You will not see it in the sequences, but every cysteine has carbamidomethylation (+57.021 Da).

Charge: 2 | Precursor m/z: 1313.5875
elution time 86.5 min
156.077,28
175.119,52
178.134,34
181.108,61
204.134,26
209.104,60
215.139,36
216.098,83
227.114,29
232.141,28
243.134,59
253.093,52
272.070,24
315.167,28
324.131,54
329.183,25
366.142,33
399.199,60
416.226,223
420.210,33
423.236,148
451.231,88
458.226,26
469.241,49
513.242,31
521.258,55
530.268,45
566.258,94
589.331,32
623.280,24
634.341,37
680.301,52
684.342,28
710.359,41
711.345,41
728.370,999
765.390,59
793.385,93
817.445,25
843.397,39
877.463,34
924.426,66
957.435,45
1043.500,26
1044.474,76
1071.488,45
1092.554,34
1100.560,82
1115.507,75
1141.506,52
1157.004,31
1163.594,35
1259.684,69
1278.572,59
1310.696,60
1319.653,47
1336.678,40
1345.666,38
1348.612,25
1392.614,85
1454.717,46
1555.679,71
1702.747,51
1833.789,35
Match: LEAHN[+0.9840]GGLMFYNYASNDPTNPSGR [0.99]
Modified residues: deamidation on N5; Chemical formula: C113H164N32O39S; Theoretical neutral mass: 2625.1554 Da; Explained intensity: 75%; Bonds covered: 20 of 23; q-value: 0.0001; Source protein: Autotransporter beta-domain protein (HMPREF0397_1283, D5RDJ8); Protein positions: 864-887; Taxon: Fusobacterium nucleatum; Precursor neutral mass: 2625.160 Da; Residues whose order the peaks leave open: L1-E2, P18-T19, P21-S22
Fragment assignments:
mz,ion
728.370,y7
416.226,y4
423.236,a4
566.258,b5
793.385,b8
451.231,b4
1392.614,y13
216.098,TN internal
1044.474,y10
1115.507,y11
1555.679,y14
924.426,b9
181.108,AH-28 internal
399.199,y4-17
209.104,AH internal
243.134,b2
1278.572,y12
765.390,a8
324.131,AHN[+0.9840] internal
253.093,HN[+0.9840] internal
680.301,b7
175.119,y1
1702.747,y15
1071.488,b10
530.268,y5
957.435,y9
710.359,y7-18
711.345,y7-17
843.397,y8
215.139,a2
1833.789,y16
1157.004,y21^2+
513.242,y5-17
232.141,y2
1043.500,a10
1348.612,b12
623.280,b6

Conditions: In terms of species, the sample is from Fusobacterium nucleatum subsp. nucleatum ATCC 23726. Recorded for this sample: strain: ATCC 23726; material: cells; genome: NZ_CP028109.1. Protease for the digest: trypsin. MS/MS on Orbitrap Fusion, fragmentation by HCD.